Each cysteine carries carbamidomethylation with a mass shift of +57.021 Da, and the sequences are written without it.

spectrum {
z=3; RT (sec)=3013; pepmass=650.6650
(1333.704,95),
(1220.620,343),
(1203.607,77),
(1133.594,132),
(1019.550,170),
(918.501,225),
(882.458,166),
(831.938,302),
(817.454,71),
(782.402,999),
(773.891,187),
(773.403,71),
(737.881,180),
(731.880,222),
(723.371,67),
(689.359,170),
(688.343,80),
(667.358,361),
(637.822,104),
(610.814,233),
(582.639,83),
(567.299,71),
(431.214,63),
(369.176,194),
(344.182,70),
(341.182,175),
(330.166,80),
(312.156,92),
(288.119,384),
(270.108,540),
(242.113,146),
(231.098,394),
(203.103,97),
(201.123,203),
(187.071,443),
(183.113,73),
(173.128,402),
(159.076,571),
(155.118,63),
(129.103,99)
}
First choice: DATVTEISNTTKNRETVA
Chance of being right: 99%
Theoretical neutral mass: 1948.9702 Da | Error: +1.5 ppm | Share of listed intensity explained: 90% | Bond coverage: 12 of 17 | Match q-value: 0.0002 | Observed mass: 1948.973 Da | Residues whose order the peaks leave open: D1-A2, R14-A18
Peak identities: y6 689.359, y7 817.454, y8 918.501, y9 1019.550, y10 1133.594, y10^2 567.299, y11 1220.620, y11^2 610.814, y12 1333.704, y12^2 667.358, y13^2 731.880, y14^2 782.402, y15^2 831.938, y16^2 882.458, b2 187.071, b3 288.119, b13^2 688.343, y11-NH3 1203.607, y13-NH3^2 723.371, y14-H2O^2 773.403, y14-NH3^2 773.891, b3-H2O 270.108, b4-H2O 369.176, a2 159.076, internal TV-CO 173.128, internal TV-H2O 183.113, internal TV 201.123, internal TT 203.103, internal TE 231.098, internal VTE-H2O 312.156, internal VTE 330.166, internal TEI 344.182, internal TVTE 431.214

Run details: The sample comes from Trichoplusia ni. Experimental condition: strain: High Five cells; material: purified recombinant human UBR4/KCMF1/CALM1 complex with copurified insect proteins; extract: HisTrap affinity and size-exclusion purification. Proteolysis: Asp-N. Instrument and fragmentation method: Orbitrap Exploris 480, HCD.